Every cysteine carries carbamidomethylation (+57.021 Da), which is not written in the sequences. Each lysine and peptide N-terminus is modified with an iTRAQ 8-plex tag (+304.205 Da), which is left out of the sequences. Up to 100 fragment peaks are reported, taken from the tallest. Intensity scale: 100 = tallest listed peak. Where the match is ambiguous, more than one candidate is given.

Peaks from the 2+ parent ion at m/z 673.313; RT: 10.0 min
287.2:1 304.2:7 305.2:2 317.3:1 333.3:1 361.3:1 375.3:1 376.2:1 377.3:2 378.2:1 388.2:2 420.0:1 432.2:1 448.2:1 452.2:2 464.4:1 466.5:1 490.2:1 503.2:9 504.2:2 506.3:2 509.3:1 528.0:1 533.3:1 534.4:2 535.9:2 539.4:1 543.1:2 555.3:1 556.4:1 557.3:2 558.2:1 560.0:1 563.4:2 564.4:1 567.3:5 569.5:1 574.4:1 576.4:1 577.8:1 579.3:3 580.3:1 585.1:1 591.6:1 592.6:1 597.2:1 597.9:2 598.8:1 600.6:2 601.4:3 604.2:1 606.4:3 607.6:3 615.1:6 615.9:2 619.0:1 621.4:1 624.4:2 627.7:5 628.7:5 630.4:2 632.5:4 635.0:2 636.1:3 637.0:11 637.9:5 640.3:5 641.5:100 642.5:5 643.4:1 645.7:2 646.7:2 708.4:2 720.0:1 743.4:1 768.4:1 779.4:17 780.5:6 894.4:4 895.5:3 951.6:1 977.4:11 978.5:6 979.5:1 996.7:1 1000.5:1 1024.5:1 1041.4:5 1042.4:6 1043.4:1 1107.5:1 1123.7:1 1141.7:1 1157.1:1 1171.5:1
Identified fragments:
m/z 304.2: y2 +ER
m/z 708.4: y6
m/z 779.4: y7 +A
m/z 894.4: y8 +D
m/z 567.3: b2 +M(+15.99)D
m/z 1042.4: b7
m/z 780.5: y7 iso1
m/z 1043.4: b7 iso1
Possible identities:
1. M(+15.99)DASSTEER	fairly confident
Modifications: oxidation on M1
Formula: C45[13C]7H88N15[15N]O23S
Intensity explained: 14%
Cleavages seen: 4 of 8
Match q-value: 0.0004
From protein: Secretagogin (Scgn, Q6R556)

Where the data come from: The analysed material came from Rattus rattus. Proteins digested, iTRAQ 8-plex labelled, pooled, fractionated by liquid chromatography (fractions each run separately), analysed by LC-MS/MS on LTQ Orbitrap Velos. The sample: material: INS-1E insulinoma cells; strain: INS-1E. Proteolytic enzyme: trypsin. For these measurements the instrument was LTQ Orbitrap Velos and fragmentation was done by CID. MS2 resolution: low (0.5 m/z tolerance).